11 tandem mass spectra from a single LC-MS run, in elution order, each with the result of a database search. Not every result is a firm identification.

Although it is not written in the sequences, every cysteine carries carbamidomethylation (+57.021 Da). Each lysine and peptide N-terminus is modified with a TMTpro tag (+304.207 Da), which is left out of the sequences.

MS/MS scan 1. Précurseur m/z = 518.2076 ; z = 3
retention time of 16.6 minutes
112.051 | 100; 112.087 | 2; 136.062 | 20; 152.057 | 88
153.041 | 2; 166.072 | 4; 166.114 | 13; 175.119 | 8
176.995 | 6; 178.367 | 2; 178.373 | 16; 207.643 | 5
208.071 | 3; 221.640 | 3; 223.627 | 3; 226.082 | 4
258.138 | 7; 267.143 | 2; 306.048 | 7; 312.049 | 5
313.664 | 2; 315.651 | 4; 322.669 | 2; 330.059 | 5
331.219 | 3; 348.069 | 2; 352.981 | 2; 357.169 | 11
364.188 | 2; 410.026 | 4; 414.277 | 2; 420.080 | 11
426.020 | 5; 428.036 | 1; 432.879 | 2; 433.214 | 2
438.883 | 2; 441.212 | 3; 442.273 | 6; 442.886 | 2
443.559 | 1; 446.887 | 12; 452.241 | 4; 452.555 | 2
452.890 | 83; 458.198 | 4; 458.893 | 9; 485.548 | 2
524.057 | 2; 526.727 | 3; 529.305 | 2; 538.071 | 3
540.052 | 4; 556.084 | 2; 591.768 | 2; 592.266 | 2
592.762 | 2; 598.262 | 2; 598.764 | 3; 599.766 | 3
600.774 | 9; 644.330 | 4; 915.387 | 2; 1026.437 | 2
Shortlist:
#1 HSDT(ph)DS(ph)DRR	highly likely
PTMs: phosphorylation on T4 and phosphorylation on S6
Calculated monoisotopic mass: 1551.6041 Da
Share of listed intensity explained: 12%
Bonds covered: 6 of 8
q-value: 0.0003
Protein's organism: Mus musculus
Precursor neutral mass: 1551.601 Da
Residues the ladder does not order: T4-S6
Matched peaks:
175.12	y1
331.22	y2
166.11	y2^2
223.63	y3^2
442.27	b1
221.64	b1^2
529.31	b2
644.33	b3
322.67	b3^2
258.14	y4-H3PO4^2
315.65	y5-H3PO4^2
313.66	b3-H2O^2
364.19	b4-H3PO4^2
414.28	a1
485.55	precursor-H3PO4^3
112.09	immonium R-NH3

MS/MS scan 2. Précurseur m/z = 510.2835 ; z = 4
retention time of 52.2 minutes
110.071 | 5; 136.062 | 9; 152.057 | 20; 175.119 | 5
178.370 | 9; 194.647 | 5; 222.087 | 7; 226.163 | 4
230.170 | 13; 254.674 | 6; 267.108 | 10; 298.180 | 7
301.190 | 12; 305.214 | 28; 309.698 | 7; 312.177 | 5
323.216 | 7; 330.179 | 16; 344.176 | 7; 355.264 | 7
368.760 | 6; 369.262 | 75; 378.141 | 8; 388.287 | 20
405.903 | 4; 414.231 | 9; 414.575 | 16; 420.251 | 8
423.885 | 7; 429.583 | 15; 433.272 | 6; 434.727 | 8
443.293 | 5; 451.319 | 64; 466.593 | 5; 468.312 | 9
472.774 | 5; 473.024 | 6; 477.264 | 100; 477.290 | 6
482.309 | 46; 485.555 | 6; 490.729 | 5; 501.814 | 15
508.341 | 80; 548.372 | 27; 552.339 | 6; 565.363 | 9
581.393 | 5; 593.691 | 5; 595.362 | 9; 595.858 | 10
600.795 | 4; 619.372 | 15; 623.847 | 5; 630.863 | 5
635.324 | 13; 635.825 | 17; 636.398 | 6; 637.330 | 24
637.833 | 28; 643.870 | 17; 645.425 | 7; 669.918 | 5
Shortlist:
#1 KPEGT(ph)SNQGK	more likely than not
#2 KPEGTS(ph)NQGK	less likely
Positional isomers that this scan does not fully resolve.
Protein's organism: Mus musculus
Precursor neutral mass: 2037.105 Da
Matched peaks for the leading candidate:
451.32	y1
226.16	y1^2
508.34	y2
254.67	y2^2
636.40	y3
369.26	b1^2
482.31	b3^2
619.37	y3-NH3
501.81	b4-H2O^2
552.34	b5-H3PO4^2
595.86	b6-H3PO4^2
305.21	tag ion

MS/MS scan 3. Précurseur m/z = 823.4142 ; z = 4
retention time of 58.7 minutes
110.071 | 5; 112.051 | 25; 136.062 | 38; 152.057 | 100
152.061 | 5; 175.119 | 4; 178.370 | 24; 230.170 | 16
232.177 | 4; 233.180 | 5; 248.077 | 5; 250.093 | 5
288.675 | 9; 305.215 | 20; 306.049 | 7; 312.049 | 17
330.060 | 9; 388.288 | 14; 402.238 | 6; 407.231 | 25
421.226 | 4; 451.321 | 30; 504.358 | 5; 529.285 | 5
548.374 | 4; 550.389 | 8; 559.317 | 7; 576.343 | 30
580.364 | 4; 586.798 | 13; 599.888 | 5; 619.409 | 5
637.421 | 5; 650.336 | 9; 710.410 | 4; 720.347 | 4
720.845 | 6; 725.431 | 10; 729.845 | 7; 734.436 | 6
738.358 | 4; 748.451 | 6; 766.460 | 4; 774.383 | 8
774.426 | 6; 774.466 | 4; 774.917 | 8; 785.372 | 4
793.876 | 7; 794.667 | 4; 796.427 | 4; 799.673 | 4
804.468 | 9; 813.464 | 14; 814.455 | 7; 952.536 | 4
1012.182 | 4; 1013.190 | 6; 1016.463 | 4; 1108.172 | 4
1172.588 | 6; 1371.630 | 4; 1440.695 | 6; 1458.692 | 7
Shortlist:
#1 RDPGT(ph)PENGNDQPQSDKESVK	more likely than not
#2 RDPGTPENGNDQPQS(ph)DKESVK	less likely
Positional isomers that this scan does not fully resolve.
Protein's organism: Mus musculus
Precursor neutral mass: 3289.628 Da
Matched peaks for the leading candidate:
451.32	y1
550.39	y2
637.42	y3
766.46	y4
599.89	y5^2
813.46	y9^2
576.34	b2
288.68	b2^2
619.41	y3-H2O
748.45	y4-H2O
804.47	y9-H2O^2
559.32	b2-NH3
407.23	b5-H3PO4^2
720.35	b11-H3PO4^2
305.22	tag ion
720.85	b11-H3PO4^2 isotope

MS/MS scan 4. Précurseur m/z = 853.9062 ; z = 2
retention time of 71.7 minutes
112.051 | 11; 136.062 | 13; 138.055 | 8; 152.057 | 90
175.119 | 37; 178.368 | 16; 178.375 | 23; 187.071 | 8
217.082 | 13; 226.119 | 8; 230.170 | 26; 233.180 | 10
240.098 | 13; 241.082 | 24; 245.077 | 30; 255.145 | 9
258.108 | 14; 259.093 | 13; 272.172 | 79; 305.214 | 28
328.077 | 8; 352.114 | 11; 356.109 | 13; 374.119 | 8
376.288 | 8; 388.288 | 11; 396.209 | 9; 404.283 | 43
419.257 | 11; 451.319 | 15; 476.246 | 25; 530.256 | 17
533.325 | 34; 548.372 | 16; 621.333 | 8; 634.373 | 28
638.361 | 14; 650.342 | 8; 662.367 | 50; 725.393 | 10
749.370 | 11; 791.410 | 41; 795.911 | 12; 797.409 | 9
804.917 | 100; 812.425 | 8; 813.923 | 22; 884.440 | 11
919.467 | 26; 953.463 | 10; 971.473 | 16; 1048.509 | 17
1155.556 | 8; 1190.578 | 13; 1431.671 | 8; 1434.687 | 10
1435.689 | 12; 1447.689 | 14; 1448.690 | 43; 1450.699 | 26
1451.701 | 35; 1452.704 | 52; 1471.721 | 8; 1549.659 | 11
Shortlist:
#1 NSGSFSSPSIS(ph)PR	almost certain
PTMs: phosphorylation on S11
Calculated monoisotopic mass: 1705.7997 Da
Share of listed intensity explained: 28%
Bonds covered: 8 of 12
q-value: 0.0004
Protein's organism: Mus musculus
Precursor neutral mass: 1705.798 Da
Residues the ladder does not order: S2-S4, P8-S9, I10-S11
Matched peaks:
175.12	y1
272.17	y2
419.26	b1
650.34	b4
797.41	b5
884.44	b6
971.47	b7
1155.56	b9
255.15	y2-NH3
638.36	y6-H3PO4
725.39	y7-H3PO4
812.43	y8-H3PO4
1190.58	y12-H3PO4
953.46	b7-H2O
804.92	precursor-H3PO4^2
305.21	tag ion

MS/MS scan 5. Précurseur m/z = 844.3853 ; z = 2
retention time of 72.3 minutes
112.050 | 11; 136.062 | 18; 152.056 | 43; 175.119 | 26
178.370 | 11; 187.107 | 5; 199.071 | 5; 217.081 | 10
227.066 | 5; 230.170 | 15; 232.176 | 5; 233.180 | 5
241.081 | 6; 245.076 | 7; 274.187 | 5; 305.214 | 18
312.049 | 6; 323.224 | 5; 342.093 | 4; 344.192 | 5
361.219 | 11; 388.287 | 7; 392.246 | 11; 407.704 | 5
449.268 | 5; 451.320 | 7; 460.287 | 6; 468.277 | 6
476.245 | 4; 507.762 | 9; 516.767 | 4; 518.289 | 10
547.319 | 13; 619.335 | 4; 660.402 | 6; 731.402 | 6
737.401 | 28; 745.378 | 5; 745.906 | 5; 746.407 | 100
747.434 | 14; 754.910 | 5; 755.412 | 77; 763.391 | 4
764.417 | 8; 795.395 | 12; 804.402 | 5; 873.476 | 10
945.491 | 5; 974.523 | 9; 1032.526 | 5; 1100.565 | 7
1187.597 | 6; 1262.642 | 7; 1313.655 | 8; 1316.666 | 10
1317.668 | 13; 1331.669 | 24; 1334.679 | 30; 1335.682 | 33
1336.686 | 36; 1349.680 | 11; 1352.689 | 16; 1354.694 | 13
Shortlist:
#1 SGS(ph)TGS(ph)SLSVSVR	more likely than not
#2 SGS(ph)TGSS(ph)LSVSVR	less likely
Positional isomers that this scan does not fully resolve.
Protein's organism: Mus musculus
Precursor neutral mass: 1686.756 Da
Matched peaks for the leading candidate:
175.12	y1
274.19	y2
361.22	y3
460.29	y4
547.32	y5
660.40	y6
747.43	y7
392.25	b1
449.27	b2
344.19	y3-NH3
873.48	y9-H3PO4
974.52	y10-H3PO4
518.29	b3-H3PO4
619.34	b4-H3PO4
795.40	precursor-H3PO4^2
305.21	tag ion

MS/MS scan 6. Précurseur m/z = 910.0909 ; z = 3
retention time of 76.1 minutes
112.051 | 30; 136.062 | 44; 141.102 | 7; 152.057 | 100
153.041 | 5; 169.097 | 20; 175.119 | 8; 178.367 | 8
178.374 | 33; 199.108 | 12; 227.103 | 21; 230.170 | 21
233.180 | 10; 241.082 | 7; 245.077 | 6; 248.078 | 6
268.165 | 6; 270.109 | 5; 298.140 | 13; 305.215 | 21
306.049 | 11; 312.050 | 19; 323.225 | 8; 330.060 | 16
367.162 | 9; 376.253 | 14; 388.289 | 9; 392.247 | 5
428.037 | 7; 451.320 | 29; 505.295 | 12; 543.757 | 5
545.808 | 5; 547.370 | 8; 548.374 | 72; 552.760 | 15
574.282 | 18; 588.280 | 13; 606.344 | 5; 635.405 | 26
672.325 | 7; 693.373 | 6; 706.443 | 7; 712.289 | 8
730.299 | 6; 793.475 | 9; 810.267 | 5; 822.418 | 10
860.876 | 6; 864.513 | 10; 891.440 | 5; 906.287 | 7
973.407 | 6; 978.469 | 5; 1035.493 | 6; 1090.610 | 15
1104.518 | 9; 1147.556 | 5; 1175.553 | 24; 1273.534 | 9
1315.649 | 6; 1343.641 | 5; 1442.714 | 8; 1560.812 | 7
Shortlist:
#1 AETSES(ph)SGS(ph)APAVPEASASPK	more likely than not
#2 AETSESS(ph)GS(ph)APAVPEASASPK	less likely
Positional isomers that this scan does not fully resolve.
Protein's organism: Mus musculus
Precursor neutral mass: 2727.251 Da
Matched peaks for the leading candidate:
451.32	y1
548.37	y2
635.41	y3
706.44	y4
793.48	y5
864.51	y6
1090.61	y8
545.81	y8^2
376.25	b1
505.30	b2
606.34	b3
693.37	b4
822.42	b5
891.44	b6-H3PO4
978.47	b7-H3PO4
1035.49	b8-H3PO4
1273.53	b10-H3PO4
268.17	int(PAV)
298.14	int(PEA)
305.22	tag ion

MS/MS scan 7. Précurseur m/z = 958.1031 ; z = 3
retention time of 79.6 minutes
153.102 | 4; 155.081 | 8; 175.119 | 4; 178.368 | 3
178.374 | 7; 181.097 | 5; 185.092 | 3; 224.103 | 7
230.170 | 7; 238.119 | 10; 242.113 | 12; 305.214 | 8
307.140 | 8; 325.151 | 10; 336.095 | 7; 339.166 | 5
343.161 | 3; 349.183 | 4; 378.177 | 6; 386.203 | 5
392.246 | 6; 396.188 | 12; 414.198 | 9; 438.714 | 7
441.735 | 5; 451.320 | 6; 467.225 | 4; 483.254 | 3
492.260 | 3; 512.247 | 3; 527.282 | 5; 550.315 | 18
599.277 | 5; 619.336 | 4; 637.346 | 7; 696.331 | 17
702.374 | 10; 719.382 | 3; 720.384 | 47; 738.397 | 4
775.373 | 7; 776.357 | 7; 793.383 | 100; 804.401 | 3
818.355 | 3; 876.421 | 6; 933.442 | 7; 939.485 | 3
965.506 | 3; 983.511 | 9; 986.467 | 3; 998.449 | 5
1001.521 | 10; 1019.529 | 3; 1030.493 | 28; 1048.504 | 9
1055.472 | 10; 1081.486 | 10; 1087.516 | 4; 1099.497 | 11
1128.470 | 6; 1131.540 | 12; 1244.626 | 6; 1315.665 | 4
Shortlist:
#1 SGTST(ph)PTTPGSTAITPGT(ph)PPSYSSR	more likely than not
#2 SGTSTPTT(ph)PGSTAITPGT(ph)PPSYSSR	less likely
#3 SGTSTPT(ph)TPGSTAITPGT(ph)PPSYSSR	less likely
Positional isomers that this scan does not fully resolve.
Protein's organism: Mus musculus
Precursor neutral mass: 2871.287 Da
Matched peaks for the leading candidate:
175.12	y1
349.18	y3
512.25	y4
599.28	y5
696.33	y6
793.38	y7
1128.47	y10
392.25	b1
550.32	b3
637.35	b4
818.36	b5
775.37	y7-H2O
776.36	y7-NH3
876.42	y8-H3PO4
438.71	y8-H3PO4^2
933.44	y9-H3PO4
467.23	y9-H3PO4^2
1030.49	y10-H3PO4
1131.54	y11-H3PO4
1244.63	y12-H3PO4
1315.67	y13-H3PO4
619.34	b4-H2O
720.38	b5-H3PO4
998.45	b7-H2O
1019.53	b8-H3PO4
1099.50	b8-H2O
155.08	int(PG)
185.09	int(PS)
224.10	int(PGS-H2O)
242.11	int(PGS)
336.10	int(PGT(ph))
343.16	int(TPGS)
414.20	int(PGSTA)
527.28	int(PGSTAI)
305.21	tag ion

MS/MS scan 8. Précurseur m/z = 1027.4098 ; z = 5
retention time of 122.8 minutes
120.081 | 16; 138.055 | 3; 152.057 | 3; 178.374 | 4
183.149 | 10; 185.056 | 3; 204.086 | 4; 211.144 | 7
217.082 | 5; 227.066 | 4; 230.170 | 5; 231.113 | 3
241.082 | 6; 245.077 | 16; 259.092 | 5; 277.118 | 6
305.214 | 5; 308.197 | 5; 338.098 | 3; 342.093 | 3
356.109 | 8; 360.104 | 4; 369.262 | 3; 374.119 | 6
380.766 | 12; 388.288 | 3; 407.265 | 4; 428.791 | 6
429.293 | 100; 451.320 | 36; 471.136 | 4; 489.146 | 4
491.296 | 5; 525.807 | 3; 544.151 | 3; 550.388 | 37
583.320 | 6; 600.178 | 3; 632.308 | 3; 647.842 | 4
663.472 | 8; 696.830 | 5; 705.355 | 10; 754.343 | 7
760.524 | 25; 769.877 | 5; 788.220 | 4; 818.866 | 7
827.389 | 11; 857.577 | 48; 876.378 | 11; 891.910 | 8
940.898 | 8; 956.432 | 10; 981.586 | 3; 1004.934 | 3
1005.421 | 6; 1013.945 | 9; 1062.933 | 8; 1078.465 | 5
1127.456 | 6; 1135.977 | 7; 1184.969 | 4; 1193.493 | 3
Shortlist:
#1 KEDS(ph)DEDEDEEDEDDS(ph)DEDEDDEEEDEFEPPIVK	almost certain
PTMs: phosphorylation on S4 and phosphorylation on S16
Calculated monoisotopic mass: 5132.0221 Da
Share of listed intensity explained: 91%
Bonds covered: 17 of 33
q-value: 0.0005
Protein's organism: Mus musculus
Precursor neutral mass: 5132.013 Da
Residues the ladder does not order: E2-D3, S4-D5, D15-E29
Matched peaks:
451.32	y1
550.39	y2
663.47	y3
760.52	y4
380.77	y4^2
857.58	y5
429.29	y5^2
369.26	b1^2
981.59	b3
491.30	b3^2
632.31	b5^2
696.83	b6^2
754.34	b7^2
818.87	b8^2
876.38	b9^2
940.90	b10^2
1005.42	b11^2
1062.93	b12^2
1127.46	b13^2
1184.97	b14^2
525.81	b4-H3PO4^2
583.32	b5-H3PO4^2
647.84	b6-H3PO4^2
705.36	b7-H3PO4^2
769.88	b8-H3PO4^2
827.39	b9-H3PO4^2
891.91	b10-H3PO4^2
956.43	b11-H3PO4^2
1013.95	b12-H3PO4^2
1078.47	b13-H3PO4^2
1135.98	b14-H3PO4^2
1193.49	b15-H3PO4^2
183.15	int(PI-CO)
211.14	int(PI)
217.08	int(ED-CO)
227.07	int(ED-H2O)
241.08	int(EE-H2O)
245.08	int(ED)
259.09	int(EE)
277.12	int(EF)
308.20	int(PPI)
342.09	int(DED-H2O)
356.11	int(EDE-H2O)
360.10	int(DED)
374.12	int(EDE)
407.27	int(PPIV)
489.15	int(DEDE)
120.08	immonium F
305.21	tag ion

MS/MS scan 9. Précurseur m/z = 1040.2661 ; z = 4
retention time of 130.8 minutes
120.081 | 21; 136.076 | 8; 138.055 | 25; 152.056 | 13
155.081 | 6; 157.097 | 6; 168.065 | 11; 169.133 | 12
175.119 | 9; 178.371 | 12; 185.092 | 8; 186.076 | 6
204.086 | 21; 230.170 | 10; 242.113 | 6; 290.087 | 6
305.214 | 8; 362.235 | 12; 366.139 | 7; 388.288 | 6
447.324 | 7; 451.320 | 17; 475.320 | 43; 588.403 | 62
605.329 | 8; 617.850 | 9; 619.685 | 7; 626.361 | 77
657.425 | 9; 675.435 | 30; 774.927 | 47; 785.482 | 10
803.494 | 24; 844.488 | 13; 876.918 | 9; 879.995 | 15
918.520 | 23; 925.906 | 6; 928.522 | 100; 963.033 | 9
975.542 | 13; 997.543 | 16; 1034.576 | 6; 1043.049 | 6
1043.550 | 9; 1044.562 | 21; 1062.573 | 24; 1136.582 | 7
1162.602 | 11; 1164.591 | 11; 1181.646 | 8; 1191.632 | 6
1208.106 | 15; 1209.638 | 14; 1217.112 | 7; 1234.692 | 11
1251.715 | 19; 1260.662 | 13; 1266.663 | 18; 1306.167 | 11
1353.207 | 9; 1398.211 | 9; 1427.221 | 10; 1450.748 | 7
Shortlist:
#1 GLLSQNGSFGPSPVSGGECS(ph)PPLPAEPPGRPLSATLSR	highly likely
PTMs: phosphorylation on S20
Calculated monoisotopic mass: 4157.0577 Da
Share of listed intensity explained: 65%
Bonds covered: 11 of 37
Protein's organism: Mus musculus
Precursor neutral mass: 4157.035 Da
Residues the ladder does not order: N6-S20, P22-L23, P24-E26, P27-R30, P31-S37
Matched peaks:
175.12	y1
844.49	y8
1251.72	y12
626.36	y12^2
774.93	y15^2
880.00	y17^2
928.52	y18^2
362.24	b1
475.32	b2
588.40	b3
675.44	b4
803.49	b5
1234.69	y12-NH3
617.85	y12-NH3^2
963.03	y19-H3PO4^2
1043.05	y20-H3PO4^2
1164.59	y23-H3PO4^2
1208.11	y24-H3PO4^2
1306.17	y26-H3PO4^2
1398.21	y28-H3PO4^2
657.43	b4-H2O
785.48	b5-H2O
1044.56	b8-NH3
1191.63	b9-NH3
447.32	a2
155.08	int(GP)
157.10	int(PS-CO)
185.09	int(PS)
242.11	int(GPS)
605.33	int(PPLPAE)
120.08	immonium F
305.21	tag ion
1043.55	y20-H3PO4^2 isotope

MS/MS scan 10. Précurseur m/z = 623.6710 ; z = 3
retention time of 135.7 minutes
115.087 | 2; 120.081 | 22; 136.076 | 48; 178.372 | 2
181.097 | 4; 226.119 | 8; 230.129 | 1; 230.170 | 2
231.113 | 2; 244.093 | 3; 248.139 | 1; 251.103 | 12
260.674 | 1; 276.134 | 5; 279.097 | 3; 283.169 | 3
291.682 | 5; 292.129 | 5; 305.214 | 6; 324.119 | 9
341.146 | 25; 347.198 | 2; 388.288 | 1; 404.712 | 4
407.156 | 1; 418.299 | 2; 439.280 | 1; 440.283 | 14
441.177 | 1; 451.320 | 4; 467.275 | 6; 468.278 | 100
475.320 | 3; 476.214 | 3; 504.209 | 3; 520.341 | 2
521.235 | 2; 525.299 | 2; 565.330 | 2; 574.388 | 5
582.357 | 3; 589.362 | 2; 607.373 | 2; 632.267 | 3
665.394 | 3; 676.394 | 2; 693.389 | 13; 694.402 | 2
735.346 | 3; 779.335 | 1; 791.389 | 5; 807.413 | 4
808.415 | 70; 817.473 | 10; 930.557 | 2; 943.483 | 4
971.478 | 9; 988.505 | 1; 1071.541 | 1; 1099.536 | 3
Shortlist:
#1 LGVQDLFSSS(ph)K	more likely than not
#2 LGVQDLFSS(ph)SK	less likely
#3 LGVQDLFS(ph)SSK	less likely
Positional isomers that this scan does not fully resolve.
Precursor neutral mass: 1867.991 Da
Matched peaks for the leading candidate:
451.32	y1
418.30	b1
475.32	b2
574.39	b3
817.47	b5
930.56	b6
520.34	y2-H3PO4
260.67	y2-H3PO4^2
607.37	y3-H3PO4
694.40	y4-H3PO4
120.08	immonium F
305.21	tag ion

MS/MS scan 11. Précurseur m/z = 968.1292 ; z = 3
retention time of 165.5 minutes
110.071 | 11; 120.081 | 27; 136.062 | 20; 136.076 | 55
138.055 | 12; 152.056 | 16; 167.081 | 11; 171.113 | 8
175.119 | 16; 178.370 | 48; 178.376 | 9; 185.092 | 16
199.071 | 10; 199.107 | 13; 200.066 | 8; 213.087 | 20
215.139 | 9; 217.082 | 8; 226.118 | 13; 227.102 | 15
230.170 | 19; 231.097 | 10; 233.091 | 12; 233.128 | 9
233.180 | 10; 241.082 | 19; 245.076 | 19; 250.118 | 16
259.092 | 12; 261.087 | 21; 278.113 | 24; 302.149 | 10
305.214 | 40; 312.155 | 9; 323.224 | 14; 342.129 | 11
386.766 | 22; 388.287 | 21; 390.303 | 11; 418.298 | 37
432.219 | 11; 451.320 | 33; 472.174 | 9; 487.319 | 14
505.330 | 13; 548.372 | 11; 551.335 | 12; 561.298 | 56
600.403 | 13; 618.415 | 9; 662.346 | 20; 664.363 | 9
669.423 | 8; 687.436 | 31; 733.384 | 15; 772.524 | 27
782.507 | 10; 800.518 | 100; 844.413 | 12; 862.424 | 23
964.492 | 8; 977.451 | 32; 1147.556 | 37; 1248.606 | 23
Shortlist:
#1 LSIS(ph)LPSYES(ph)LTGLDEATPTSTR	less likely
#2 LSIS(ph)LPS(ph)YESLTGLDEATPTSTR	less likely
#3 LSIS(ph)LPSY(ph)ESLTGLDEATPTSTR	less likely
Positional isomers that this scan does not fully resolve.
Protein's organism: Mus musculus
Precursor neutral mass: 2901.366 Da
Matched peaks for the leading candidate:
175.12	y1
561.30	y5
662.35	y6
733.38	y7
862.42	y8
977.45	y9
1147.56	y11
1248.61	y12
418.30	b1
505.33	b2
618.42	b3
844.41	y8-H2O
487.32	b2-H2O
600.40	b3-H2O
687.44	b4-H3PO4
800.52	b5-H3PO4
390.30	a1
167.08	int(PS-H2O)
171.11	int(GL)
185.09	int(PS)
199.11	int(TP)
215.14	int(LT)
217.08	int(DE-CO)
245.08	int(DE)
136.08	immonium Y
305.21	tag ion

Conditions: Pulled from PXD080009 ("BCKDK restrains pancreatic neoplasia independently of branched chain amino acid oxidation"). The sample was prepared from Mus musculus. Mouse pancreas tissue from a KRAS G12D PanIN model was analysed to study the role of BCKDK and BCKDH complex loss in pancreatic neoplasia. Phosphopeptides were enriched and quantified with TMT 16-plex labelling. Recorded for this sample: material: pancreas tissue; extract: phosphopeptide enrichment (Fe-NTA). Protease used: trypsin. Fragment spectra were generated by HCD and measured on Orbitrap Fusion Lumos.